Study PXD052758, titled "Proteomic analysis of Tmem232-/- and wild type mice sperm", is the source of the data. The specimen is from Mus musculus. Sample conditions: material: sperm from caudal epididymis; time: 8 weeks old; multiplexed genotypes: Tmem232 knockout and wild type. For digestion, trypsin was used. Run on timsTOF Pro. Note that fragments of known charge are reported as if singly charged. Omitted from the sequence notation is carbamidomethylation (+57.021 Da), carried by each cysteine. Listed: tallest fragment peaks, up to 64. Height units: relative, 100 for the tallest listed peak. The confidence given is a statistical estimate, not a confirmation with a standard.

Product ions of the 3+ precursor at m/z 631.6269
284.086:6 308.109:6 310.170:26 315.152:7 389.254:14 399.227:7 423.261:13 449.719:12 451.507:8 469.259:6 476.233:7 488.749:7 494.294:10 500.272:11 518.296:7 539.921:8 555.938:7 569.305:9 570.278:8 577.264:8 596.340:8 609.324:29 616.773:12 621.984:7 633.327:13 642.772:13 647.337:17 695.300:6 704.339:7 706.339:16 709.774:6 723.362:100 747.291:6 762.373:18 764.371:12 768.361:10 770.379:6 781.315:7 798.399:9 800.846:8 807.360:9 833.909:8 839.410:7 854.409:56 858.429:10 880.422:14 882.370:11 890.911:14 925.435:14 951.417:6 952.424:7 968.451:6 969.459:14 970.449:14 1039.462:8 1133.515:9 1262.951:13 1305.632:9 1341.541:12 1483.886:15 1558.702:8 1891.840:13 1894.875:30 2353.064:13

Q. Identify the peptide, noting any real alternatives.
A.
#1 FKLEEN[+0.9840]YNMNDALYK | 0.99

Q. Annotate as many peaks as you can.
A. b3 = 389.254, y3 = 423.261, y4 = 494.294, internal KLEE = 500.272, b4 = 518.296, y5 = 609.324, b10^2 = 642.772, b5 = 647.337, y6-NH3 = 706.339, y6 = 723.362, b6 = 762.373, y13-NH3^2 = 800.846, y7 = 854.409, b7 = 925.435, y8-NH3 = 951.417, y8-NH3+i = 952.424, y8 = 968.451, b8 = 1039.462

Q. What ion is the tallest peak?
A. m/z 723.362 is due to y6, that is, the last 6 residues (NDALYK), charge 1+.